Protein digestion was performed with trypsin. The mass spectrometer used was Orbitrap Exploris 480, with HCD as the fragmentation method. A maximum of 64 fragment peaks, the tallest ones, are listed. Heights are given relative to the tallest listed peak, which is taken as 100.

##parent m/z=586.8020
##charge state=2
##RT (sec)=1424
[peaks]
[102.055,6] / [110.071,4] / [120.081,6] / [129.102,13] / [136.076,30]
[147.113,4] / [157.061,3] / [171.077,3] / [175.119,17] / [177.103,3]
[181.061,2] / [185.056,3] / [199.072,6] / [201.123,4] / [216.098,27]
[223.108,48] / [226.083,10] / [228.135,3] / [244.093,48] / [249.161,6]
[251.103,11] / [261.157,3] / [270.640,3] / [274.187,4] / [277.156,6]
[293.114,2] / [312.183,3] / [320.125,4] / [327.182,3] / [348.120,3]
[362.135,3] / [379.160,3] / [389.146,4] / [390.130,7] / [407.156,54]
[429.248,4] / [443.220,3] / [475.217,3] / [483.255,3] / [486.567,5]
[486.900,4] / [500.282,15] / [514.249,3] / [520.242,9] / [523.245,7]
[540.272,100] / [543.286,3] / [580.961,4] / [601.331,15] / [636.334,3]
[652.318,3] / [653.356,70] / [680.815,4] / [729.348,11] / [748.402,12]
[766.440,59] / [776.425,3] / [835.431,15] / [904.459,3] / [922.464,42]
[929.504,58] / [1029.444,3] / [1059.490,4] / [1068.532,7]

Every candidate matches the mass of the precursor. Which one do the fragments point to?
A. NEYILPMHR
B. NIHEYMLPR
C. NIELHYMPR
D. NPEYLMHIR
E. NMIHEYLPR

NEYILPMHR, listed as A. Number of matched b and y ions: 11 for A, 2 for B, 2 for C, 1 for D and 1 for E.

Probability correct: 99%
Peak identities:
102.055: imm(E)
110.071: imm(H)
136.076: imm(Y)
175.119: y1
216.098: a2
226.083: b2-H2O
244.093: b2
249.161: YI-CO internal
270.640: y4^2
277.156: YI internal
293.114: EY internal
327.182: y5^2
379.160: a3
389.146: b3-H2O
390.130: b3-NH3
407.156: b3
443.220: y3
520.242: b4
523.245: y4-NH3
540.272: y4
636.334: y5-NH3
653.356: y5
766.440: y6
929.504: y7